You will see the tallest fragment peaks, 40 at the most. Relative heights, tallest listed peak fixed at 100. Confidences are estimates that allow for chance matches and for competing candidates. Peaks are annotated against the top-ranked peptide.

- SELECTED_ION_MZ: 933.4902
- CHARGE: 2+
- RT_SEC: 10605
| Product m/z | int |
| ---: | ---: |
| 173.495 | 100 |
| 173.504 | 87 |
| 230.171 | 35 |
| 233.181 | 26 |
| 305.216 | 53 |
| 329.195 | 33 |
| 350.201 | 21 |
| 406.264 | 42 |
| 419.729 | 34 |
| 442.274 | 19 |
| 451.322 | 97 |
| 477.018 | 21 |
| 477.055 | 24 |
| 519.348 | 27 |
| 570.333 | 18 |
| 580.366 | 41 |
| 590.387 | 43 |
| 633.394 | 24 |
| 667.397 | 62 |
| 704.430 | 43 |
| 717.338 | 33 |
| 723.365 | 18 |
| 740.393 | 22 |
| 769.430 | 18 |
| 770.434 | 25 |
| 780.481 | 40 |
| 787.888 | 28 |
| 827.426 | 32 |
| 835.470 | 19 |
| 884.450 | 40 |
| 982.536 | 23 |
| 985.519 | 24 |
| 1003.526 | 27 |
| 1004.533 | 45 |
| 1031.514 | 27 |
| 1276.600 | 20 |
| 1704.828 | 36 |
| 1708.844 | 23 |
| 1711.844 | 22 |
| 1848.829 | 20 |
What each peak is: y1 +K[+304.2071] 451.32, y2 +E 580.37, y3 +C[+57.0215] 740.39, y4 +S 827.43, y5 +G 884.45, y6 +F 1031.51, y8 +NM 1276.60, b1 +[+304.2071]-T 406.26, b2 +I 519.35, b3 +A 590.39, b4 +N 704.43, b5 +M 835.47, b6 +F 982.54, y3-NH3 723.37, tag ion 305.22
Candidates:
1. [+304.2071]-TIANMFGSC[+57.0215]EK[+304.2071] | firm
PTMs: a TMTpro tag on the N-terminus, carbamidomethylation on C9 and a TMTpro tag on K11
Monoisotopic mass: 1864.9672 Da
Matched intensity: 39%
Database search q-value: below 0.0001
Protein's organism: Mus musculus
Order not shown by the fragments: none
Looks chimeric with: [+304.2071]-HQQASFPSQEELQTVISEK[+304.2071] (3+, m/z 932.17): b2 570.33, y3 667.40, b4 769.43, y4 780.48, b6 1003.53

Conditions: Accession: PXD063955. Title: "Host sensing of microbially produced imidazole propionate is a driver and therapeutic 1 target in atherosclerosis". This sample is of Mus musculus origin. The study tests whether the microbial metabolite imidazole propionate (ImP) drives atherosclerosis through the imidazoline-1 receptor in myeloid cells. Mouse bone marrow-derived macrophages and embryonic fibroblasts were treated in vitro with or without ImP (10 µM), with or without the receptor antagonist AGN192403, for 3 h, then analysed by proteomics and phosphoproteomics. Protein digestion was performed with trypsin. Spectra from Orbitrap Fusion, fragmentation method HCD.